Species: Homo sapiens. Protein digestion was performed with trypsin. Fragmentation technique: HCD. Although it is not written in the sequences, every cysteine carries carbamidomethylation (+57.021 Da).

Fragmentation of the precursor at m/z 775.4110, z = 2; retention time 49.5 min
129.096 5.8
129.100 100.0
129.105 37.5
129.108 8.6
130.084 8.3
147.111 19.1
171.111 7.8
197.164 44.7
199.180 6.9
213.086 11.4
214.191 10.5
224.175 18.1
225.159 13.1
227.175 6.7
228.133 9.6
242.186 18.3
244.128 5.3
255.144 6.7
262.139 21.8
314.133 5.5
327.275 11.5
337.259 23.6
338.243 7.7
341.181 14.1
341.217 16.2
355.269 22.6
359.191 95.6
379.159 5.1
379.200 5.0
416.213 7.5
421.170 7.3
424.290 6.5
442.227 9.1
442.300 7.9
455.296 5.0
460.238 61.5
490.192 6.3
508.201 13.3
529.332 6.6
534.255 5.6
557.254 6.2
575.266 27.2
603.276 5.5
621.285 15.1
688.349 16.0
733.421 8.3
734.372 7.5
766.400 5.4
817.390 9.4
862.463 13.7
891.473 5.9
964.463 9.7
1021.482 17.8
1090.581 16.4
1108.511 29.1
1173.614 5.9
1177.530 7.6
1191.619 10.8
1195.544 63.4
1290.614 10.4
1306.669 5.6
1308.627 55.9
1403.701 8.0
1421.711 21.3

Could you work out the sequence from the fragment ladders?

The precursor ion at m/z 775.4110 carries charge 2+, so its neutral mass is 1548.807 Da.

y series, read from the C-terminus, beginning at water plus a proton (19.018):
y1 147.111: +128.093 = K
y2 262.139: +115.028 = D
y3 359.191: +97.052 = P
y4 460.238: +101.047 = T
y5 575.266: +115.028 = D
y6 688.349: +113.083 = L/I
y7 817.390: +129.041 = E
y8 964.463: +147.073 = F
y9 1021.482: +57.019 = G
y10 1108.511: +87.029 = S
y11 1195.544: +87.033 = S
y12 1308.627: +113.083 = L/I
y13 1421.711: +113.084 = L/I
What is left from the last y ion to MH+: 128.10 = K

b ladder (N-terminus first), start = proton (1.007):
b2 242.186: +241.179 = perhaps K + L/I (order unknown)
b3 355.269: +113.083 = L/I
b4 442.300: +87.031 = S
b5 529.332: +87.032 = S
b7 733.421: +204.089 = perhaps F + G (order unknown)
b8 862.463: +129.042 = E
b10 1090.581: +228.118 = perhaps D + L/I, or E + V (order unknown)
b11 1191.619: +101.038 = T
b13 1403.701: +212.082 = perhaps D + P (order unknown)
Spacing between the final b ion and MH+ minus water: 128.10 = K

Match = KLLSSGFEIDTPDK, mass (calc.) = 1548.804 Da. The masses do not tell L from I, so that choice is not read from the ladders.

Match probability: 99%
Peak identities:
y1 147.111
y2 262.139
y3 359.191
y4 460.238
y5 575.266
y6 688.349
y7 817.390
y8 964.463
y9 1021.482
y10 1108.511
y11 1195.544
y12 1308.627
y13 1421.711
b2 242.186
b3 355.269
b4 442.300
b5 529.332
b7 733.421
b8 862.463
b10 1090.581
b11 1191.619
b13 1403.701
y1-H2O 129.100
y1-NH3 130.084
y2-H2O 244.128
y3-H2O 341.181
y4-H2O 442.227
y5-H2O 557.254
y11-H2O 1177.530
y12-H2O 1290.614
b2-H2O 224.175
b2-NH3 225.159
b3-H2O 337.259
b3-NH3 338.243
b4-H2O 424.290
b11-H2O 1173.614
a2 214.191
a3 327.275
prec-H2O 2+ 766.400
internal LL-CO 199.180
internal PD 213.086
internal LL 227.175
internal DTP 314.133
internal SSGF 379.159
internal SGFE 421.170